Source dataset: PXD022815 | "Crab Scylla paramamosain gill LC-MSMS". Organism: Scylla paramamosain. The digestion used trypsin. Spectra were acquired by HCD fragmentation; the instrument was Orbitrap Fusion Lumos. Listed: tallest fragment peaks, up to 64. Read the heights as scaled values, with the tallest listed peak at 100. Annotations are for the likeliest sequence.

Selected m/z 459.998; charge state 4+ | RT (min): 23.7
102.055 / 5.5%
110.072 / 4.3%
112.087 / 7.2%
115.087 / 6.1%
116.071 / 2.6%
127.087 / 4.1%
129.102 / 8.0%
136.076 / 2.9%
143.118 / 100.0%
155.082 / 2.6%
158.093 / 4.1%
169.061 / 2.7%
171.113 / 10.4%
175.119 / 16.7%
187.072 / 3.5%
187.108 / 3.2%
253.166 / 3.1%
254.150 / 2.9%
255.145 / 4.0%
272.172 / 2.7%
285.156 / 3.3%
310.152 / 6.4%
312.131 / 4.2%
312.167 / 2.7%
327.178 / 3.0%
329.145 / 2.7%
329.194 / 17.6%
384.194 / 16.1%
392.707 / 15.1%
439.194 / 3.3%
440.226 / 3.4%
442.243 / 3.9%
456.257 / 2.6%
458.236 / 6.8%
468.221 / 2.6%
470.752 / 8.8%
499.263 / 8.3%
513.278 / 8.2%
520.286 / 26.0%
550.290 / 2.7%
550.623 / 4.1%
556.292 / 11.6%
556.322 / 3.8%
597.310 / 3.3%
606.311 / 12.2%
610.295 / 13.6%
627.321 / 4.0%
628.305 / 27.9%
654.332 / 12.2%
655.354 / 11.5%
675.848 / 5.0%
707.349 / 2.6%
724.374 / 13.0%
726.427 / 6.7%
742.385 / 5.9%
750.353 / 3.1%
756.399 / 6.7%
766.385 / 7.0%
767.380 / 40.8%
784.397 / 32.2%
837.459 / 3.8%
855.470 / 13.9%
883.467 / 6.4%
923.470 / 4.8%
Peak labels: 175.119: y1, 272.172: y2, 329.194: y3, 458.236: y4, 392.707: y7^2, 442.243: y8^2, 470.752: y9^2, 520.286: y10^2, 606.311: y12^2, 513.278: y15^3, 556.292: y16^3, 171.113: b2, 158.093: y1-NH3, 255.145: y2-NH3, 312.167: y3-NH3, 440.226: y4-H2O, 597.310: y5-NH3, 654.332: y6-NH3, 327.178: y6-H2O^2, 767.380: y7-NH3, 384.194: y7-NH3^2, 923.470: y9-NH3, 675.848: y13-NH3^2, 143.118: a2, 127.087: int. GP-CO, 155.082: int. GP, 169.061: int. EG-H2O, 187.072: int. EG, 329.145: int. GDVG, 456.257: int. EGLR, 610.295: int. P(ox)GREGP, 102.055: immonium E, 112.087: immonium R-NH3
Possible identities:
#1 GIEGLRGDVGVP(ox)GREGPR, 0.75
#2 something unlisted, 0.25
Observed mass: 1835.963 Da